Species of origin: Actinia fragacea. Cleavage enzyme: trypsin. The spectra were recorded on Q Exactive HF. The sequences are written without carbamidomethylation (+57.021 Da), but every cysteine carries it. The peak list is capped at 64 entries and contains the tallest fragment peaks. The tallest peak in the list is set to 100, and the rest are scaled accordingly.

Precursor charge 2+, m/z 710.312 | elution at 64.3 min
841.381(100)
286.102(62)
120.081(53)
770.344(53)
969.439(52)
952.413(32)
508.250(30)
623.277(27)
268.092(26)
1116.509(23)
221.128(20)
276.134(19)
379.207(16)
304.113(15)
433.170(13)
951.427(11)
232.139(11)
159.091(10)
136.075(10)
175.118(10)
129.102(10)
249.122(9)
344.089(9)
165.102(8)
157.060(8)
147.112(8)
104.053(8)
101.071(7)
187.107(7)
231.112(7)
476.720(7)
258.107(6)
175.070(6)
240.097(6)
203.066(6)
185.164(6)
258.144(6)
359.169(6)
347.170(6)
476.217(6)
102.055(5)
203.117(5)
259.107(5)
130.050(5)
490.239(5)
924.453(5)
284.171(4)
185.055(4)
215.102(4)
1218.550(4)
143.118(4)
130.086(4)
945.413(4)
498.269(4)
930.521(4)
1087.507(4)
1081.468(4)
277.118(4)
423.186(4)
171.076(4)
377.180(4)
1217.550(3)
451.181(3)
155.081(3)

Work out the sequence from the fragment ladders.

Taking the precursor at m/z 710.312 with its charge of 2+, we get a neutral mass of 1418.609 Da.

y series, read from the C-terminus, starting from water plus a proton (19.018):
y1 175.118: +156.100 = R
y2 232.139: +57.021 = G
y3 379.207: +147.068 = F
y4 508.250: +129.043 = E
y5 623.277: +115.027 = D
y6 770.344: +147.067 = F
y7 841.381: +71.037 = A
y8 969.439: +128.058 = Q
y9 1116.509: +147.070 = F
y10 1217.550: +101.041 = T
From the final y ion to the whole peptide (MH+): 202.07 = a gap that could be A + M, or D + S

From the N-terminus, the b series, with one proton (1.007) as its origin:
b2 203.066: +202.059 = a gap that could be A + M, or D + S
b3 304.113: +101.047 = T
b4 451.181: +147.068 = F

These singly charged ions give only part of the sequence: (202.059 Da)TFQAFDEFGR.

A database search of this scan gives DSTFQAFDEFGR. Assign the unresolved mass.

202.059 = DS (calculated 202.059)
The whole peptide comes to 1418.610 Da, against 1418.609 measured.

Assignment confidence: secure
Fragment annotation: 101.071 -> imm(Q), 102.055 -> imm(E), 120.081 -> imm(F), 175.070 -> a2, 175.118 -> y1, 185.055 -> b2-H2O, 203.066 -> b2, 221.128 -> int TF-CO, 231.112 -> int TF-H2O, 232.139 -> y2, 249.122 -> int TF, 259.107 -> int EF-H2O, 276.134 -> int FQ, 277.118 -> int EF, 286.102 -> b3-H2O, 304.113 -> b3, 347.170 -> int FQA, 359.169 -> int TFQ-H2O, 377.180 -> int TFQ, 379.207 -> y3, 423.186 -> a4, 433.170 -> b4-H2O, 451.181 -> b4, 476.217 -> y8-H2O++, 476.720 -> y8-H2O++ M+1, 490.239 -> y4-H2O, 508.250 -> y4, 623.277 -> y5, 770.344 -> y6, 841.381 -> y7, 951.427 -> y8-H2O, 952.413 -> y8-NH3, 969.439 -> y8, 1116.509 -> y9, 1217.550 -> y10, 1218.550 -> y10 M+1